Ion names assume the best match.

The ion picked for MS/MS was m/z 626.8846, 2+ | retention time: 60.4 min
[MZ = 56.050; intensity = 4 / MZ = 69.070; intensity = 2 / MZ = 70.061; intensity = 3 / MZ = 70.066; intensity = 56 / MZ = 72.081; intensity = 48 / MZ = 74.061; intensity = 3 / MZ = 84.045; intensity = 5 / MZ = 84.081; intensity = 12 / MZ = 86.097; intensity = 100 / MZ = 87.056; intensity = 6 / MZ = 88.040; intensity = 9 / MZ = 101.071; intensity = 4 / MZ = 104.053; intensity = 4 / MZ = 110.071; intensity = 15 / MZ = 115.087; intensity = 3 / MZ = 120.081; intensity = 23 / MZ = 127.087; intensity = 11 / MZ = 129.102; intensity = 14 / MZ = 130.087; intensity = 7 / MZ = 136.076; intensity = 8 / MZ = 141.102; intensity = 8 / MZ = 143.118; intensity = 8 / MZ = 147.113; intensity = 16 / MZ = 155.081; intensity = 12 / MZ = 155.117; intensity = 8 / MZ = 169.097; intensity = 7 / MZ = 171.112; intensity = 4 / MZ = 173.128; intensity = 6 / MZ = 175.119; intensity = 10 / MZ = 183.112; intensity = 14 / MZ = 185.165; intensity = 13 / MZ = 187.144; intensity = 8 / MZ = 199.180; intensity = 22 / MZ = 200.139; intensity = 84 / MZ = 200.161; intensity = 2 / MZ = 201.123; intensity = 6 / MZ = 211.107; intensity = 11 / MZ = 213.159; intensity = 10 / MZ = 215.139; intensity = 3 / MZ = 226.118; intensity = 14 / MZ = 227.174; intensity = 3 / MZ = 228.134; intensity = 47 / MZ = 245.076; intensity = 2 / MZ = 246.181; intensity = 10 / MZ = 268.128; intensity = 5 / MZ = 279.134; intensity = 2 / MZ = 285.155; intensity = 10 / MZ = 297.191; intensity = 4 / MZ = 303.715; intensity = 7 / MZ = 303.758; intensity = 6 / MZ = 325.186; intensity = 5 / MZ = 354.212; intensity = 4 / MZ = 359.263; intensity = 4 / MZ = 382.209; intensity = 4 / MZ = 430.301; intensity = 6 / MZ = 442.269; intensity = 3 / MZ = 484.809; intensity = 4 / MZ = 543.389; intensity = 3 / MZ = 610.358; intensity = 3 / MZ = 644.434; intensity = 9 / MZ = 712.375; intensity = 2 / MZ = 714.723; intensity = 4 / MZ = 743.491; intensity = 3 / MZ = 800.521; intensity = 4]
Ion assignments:
70.07,immonium P
72.08,immonium V
74.06,immonium T
84.08,immonium K-NH3
86.10,immonium L/I
87.06,a1
127.09,internal GP-CO
129.10,y1-H2O
130.09,y1-NH3
141.10,internal PA-CO
143.12,internal LG-CO
147.11,y1
155.08,internal GP
169.10,internal PA
171.11,internal LG
173.13,internal VT-CO
183.11,internal VT-H2O
185.17,internal IV-CO
187.14,internal TL-CO
200.14,a2
201.12,internal VT
211.11,b2-NH3
213.16,internal IV
215.14,internal TL
226.12,internal GPA
228.13,b2
246.18,y2
268.13,b3-NH3
285.16,b3
325.19,internal PAGV
354.21,a4
359.26,y3
382.21,b4
430.30,y4
484.81,y10²⁺
543.39,y5
644.43,y6
743.49,y7
800.52,y8
Top candidate: NLGPAGVTLAIVK (prob. 0.99)
Mods: none
Theoretical neutral mass: 1251.7551 Da
Error: -0.3 ppm
Intensity explained: 79%
Protein match: Phosphoserine aminotransferase (serC, A0ABM9MP17)
Position in protein: 210-222
Stretches of unproven order: N1-L2

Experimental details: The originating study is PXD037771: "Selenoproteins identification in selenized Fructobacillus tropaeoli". The sample was sourced from Fructobacillus tropaeoli. Cell-free extract separated by SEC (Superdex 200) with ICP-MS detection of Se; main peak collected, reduced (DTT), alkylated (iodoacetamide), trypsin digested on filter; nanoLC C18 90 min gradient, Q Exactive HF MS/MS. The sample: strain: CRL 2034; material: cell-free extract; medium: MRSf; time: 24 h growth; extract: size-exclusion chromatography selenium peak fraction, trypsin digest. Cleavage enzyme: trypsin. Instrument: Q Exactive HF; fragmentation: HCD.